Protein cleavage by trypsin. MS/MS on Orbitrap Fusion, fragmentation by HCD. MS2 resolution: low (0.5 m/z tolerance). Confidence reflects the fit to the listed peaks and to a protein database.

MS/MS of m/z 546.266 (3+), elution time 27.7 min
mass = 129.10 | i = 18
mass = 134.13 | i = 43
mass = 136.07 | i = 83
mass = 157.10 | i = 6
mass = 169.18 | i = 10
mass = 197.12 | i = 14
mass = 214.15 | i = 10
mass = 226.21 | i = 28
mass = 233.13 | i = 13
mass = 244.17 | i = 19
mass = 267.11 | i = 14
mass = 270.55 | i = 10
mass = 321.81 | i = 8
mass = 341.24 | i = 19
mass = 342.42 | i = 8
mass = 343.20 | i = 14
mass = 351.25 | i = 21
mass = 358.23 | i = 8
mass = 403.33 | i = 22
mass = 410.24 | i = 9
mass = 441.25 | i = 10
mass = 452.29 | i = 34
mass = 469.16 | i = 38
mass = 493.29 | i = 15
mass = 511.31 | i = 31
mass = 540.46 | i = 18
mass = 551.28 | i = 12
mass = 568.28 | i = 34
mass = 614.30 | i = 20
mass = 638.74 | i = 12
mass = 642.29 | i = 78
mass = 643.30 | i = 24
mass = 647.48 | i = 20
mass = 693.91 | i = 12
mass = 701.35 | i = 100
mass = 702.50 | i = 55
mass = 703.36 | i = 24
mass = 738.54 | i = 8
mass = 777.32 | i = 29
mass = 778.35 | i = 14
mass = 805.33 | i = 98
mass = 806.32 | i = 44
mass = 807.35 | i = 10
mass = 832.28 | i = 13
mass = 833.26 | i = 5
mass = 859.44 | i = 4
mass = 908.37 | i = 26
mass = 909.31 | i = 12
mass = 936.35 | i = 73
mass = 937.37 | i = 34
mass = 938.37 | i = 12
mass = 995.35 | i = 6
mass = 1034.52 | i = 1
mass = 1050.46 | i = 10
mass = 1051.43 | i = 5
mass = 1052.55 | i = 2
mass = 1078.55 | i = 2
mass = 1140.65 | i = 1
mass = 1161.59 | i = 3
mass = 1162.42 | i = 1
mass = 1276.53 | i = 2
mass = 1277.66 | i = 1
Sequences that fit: {"GRPVTMYMPKDQVD": "99%"}
Mods: none; Elemental formula: C70H113N19O22S2; Calculated monoisotopic mass: 1635.7749 Da; Bond coverage: 10 of 13; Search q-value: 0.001; Measured neutral mass: 1635.776 Da; Termini: one end was not made by the enzyme
Assignments:
| m/z | ion |
|---|---|
| 134.13 | y1 |
| 136.07 | imm Y |
| 197.12 | b2-NH3 |
| 214.15 | b2 |
| 233.13 | y2 |
| 321.81 | b6++ |
| 343.20 | y3-H2O |
| 351.25 | y6++ |
| 403.33 | b7++ |
| 410.24 | b4 |
| 469.16 | b8++ or b12+++ |
| 493.29 | b5-H2O |
| 511.31 | b5 |
| 540.46 | prec-H2O+++ |
| 614.30 | y10++ or a6 |
| 638.74 | b11++ |
| 642.29 | b6 |
| 643.30 | b6 isotope |
| 693.91 | b12-H2O++ |
| 701.35 | y6 |
| 702.50 | y6 isotope |
| 805.33 | b7 |
| 806.32 | b7 isotope |
| 832.28 | y7 |
| 833.26 | y7 isotope |
| 936.35 | b8 |
| 937.37 | b8 isotope |
| 995.35 | y8 |
| 1161.59 | b10 |
| 1162.42 | b10 isotope |
| 1276.53 | b11 |
| 1277.66 | b11 isotope |